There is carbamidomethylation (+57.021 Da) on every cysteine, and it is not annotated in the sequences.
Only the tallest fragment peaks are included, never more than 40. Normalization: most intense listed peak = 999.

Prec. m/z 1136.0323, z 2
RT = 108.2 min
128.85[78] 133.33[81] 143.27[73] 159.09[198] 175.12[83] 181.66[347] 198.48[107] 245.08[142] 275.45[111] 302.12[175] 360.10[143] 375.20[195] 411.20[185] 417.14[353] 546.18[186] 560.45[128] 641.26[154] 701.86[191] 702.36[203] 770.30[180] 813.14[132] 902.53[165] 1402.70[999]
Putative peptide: (pyro)-QIWDDEVPGACDSTLLIAER
How sure: probable
Modified residues: cyclisation to pyroglutamate on the N-terminus; Calculated monoisotopic mass: 2270.0525 Da; Matched intensity: 73%; Backbone bonds with an ion: 7 of 19; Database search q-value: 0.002; Organism: Mycobacterium tuberculosis; Stretches of unproven order: Q1-W3, P8-D12, S13-I17, A18-E19
Peak labels:
128.85[78](none) 133.33[81](none) 143.27[73](none) 159.09[198](imm. W) 175.12[83](y1) 181.66[347](none) 198.48[107](none) 245.08[142](internal DE) 275.45[111](none) 302.12[175](none) 360.10[143](internal DDE) 375.20[195](y3) 411.20[185](b3) 417.14[353](internal WDD) 546.18[186](internal WDDE) 560.45[128](none) 641.26[154](b5) 701.86[191](y13++) 702.36[203](y13++ isotope) 770.30[180](b6) 813.14[132](none) 902.53[165](y8) 1402.70[999](y13)

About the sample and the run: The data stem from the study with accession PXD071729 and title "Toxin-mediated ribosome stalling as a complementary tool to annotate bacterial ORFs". The sample analysed here came from Mycobacterium tuberculosis H37Rv. Cleavage enzyme: trypsin. The instrument in this experiment was Orbitrap Eclipse.